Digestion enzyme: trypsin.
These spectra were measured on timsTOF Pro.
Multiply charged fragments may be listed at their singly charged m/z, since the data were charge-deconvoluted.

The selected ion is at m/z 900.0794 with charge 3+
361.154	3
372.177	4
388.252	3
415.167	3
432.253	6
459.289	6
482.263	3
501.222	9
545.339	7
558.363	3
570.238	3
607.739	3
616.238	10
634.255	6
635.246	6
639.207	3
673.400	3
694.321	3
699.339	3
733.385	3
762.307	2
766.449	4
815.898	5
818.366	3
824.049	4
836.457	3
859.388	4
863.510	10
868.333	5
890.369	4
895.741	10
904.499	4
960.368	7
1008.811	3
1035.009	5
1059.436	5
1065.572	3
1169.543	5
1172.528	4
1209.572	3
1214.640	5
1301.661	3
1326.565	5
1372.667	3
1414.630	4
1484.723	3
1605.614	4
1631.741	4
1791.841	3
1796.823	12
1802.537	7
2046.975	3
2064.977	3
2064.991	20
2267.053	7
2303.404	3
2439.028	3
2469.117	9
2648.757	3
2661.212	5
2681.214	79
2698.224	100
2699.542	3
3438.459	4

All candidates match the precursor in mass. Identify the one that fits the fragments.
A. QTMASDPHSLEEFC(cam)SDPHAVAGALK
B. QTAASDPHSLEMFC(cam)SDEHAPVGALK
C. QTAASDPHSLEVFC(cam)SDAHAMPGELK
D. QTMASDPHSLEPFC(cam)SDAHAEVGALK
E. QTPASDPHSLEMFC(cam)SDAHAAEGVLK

QTMASDPHSLEEFC(cam)SDPHAVAGALK, option A. The number of matched b and y ions is 16 for A, 3 for B, 2 for C, 8 for D and 3 for E.

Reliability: 99%
Peak identities: 361.154 b3, 372.177 int(LEE), 388.252 y4, 415.167 b4-NH3, 432.253 y9++, 459.289 y5, 501.222 b5-H2O, 558.363 y6, 616.238 b6-H2O, 634.255 b6, 766.449 y8, 863.510 y9, 1065.572 y11, 1169.543 y22++, 1326.565 b12, 1372.667 y13, 2046.975 y19-H2O, 2064.977 y19, 2267.053 y21, 2439.028 b23, 2469.117 y23, 2698.224 prec